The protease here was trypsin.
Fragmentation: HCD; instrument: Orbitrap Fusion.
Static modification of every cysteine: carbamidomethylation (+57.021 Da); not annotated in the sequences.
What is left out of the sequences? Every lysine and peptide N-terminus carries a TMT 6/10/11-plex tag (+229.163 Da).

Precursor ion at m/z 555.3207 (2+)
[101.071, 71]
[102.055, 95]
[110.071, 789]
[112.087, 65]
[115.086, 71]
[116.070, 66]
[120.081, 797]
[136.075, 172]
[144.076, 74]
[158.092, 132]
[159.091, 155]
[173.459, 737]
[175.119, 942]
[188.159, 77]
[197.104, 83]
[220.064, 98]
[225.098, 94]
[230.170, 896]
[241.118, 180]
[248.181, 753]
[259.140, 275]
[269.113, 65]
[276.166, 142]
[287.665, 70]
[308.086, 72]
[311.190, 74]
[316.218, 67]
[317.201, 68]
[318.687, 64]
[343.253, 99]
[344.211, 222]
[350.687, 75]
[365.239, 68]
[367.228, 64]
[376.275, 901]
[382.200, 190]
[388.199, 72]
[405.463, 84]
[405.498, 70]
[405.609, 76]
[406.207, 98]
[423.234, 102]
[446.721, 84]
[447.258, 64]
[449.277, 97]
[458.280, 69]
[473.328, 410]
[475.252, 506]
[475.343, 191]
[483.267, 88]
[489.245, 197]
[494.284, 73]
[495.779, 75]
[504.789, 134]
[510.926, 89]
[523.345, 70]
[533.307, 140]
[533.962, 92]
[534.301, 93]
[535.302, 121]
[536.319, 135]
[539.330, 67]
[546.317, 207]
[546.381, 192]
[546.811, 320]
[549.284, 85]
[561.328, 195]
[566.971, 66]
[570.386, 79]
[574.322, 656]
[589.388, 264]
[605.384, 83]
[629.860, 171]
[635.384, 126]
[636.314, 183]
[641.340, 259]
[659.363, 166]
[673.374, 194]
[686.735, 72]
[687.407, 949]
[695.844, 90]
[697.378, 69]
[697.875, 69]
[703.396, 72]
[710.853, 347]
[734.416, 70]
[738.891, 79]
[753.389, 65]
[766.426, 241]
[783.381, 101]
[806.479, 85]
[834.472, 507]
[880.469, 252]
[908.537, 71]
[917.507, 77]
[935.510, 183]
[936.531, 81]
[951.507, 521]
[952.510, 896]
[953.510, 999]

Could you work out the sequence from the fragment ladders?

The precursor at m/z 555.3207, charge 2+, has a neutral mass of 1108.627 Da.

The y series is read from the C-terminus and starts from water plus a proton (19.018):
y1 175.119: +156.101 = R
y2 276.166: +101.047 = T
y3 423.234: +147.068 = F
y4 536.319: +113.085 = L/I
y5 635.384: +99.065 = V
y6 766.426: +131.042 = M
Last y ion to MH+: 343.21 = N with the terminal +229.16

We read the b series from the N-terminus, starting from a proton (1.007):
b1 344.211: +343.204 = N with the terminal +229.16
b2 475.252: +131.041 = M
b3 574.322: +99.070 = V
b4 687.407: +113.085 = L/I
b5 834.472: +147.065 = F
b6 935.510: +101.038 = T
Beyond the last b ion, up to the whole peptide (MH+, less water): 156.11 = R

The sequence assigned to this spectrum is NMVLFTR, and its computed mass is 1108.627 Da. The steps do not tell L from I, so the letters chosen there are not shown by the ladders.

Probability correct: 99%
What each peak is:
| m/z | ion |
|---|---|
| 112.087 | R-NH3 immonium |
| 120.081 | F immonium |
| 158.092 | y1-NH3 |
| 175.119 | y1 |
| 230.170 | whole tag |
| 259.140 | y2-NH3 |
| 276.166 | y2 |
| 316.218 | a1 |
| 344.211 | b1 |
| 406.207 | y3-NH3 |
| 423.234 | y3 |
| 447.258 | a2 |
| 475.252 | b2 |
| 536.319 | y4 |
| 546.317 | precursor-H2O 2+ |
| 546.811 | precursor-NH3 2+ |
| 574.322 | b3 |
| 635.384 | y5 |
| 687.407 | b4 |
| 766.426 | y6 |
| 806.479 | a5 |
| 834.472 | b5 |
| 917.507 | b6-H2O |
| 935.510 | b6 |